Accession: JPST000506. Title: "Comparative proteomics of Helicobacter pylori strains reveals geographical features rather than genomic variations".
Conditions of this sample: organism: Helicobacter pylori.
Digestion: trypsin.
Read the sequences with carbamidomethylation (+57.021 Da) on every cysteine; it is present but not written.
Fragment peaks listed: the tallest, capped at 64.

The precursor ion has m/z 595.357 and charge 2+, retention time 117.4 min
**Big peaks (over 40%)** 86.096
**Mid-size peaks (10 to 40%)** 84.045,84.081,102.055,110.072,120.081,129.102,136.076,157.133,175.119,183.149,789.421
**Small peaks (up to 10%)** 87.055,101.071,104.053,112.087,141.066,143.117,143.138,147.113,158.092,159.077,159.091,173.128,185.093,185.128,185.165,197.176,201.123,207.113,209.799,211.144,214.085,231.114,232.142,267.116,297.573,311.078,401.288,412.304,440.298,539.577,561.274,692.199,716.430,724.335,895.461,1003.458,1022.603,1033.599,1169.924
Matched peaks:
- 175.12: y1
- 401.29: y3
- 1033.60: y8
- 789.42: b6
- 158.09: y1-NH3
- 84.05: imm E-H2O
- 86.10: imm L/I
- 87.06: imm N
- 102.06: imm E
- 112.09: imm R-NH3
- 136.08: imm Y
Ranked matches:
- RYNLLEILR	good, 90%
Modified residues: none | Chemical formula: C54H92N16O14 | Calculated monoisotopic mass: 1188.6979 Da | Share of listed intensity explained: 52% | Backbone bonds with an ion: 3 of 8 | Source protein: DNA gyrase subunit B (gyrB, P55992) | Position in protein: 591-599 | Neutral mass: 1188.699 Da | Residues the ladder does not order: Y2-E6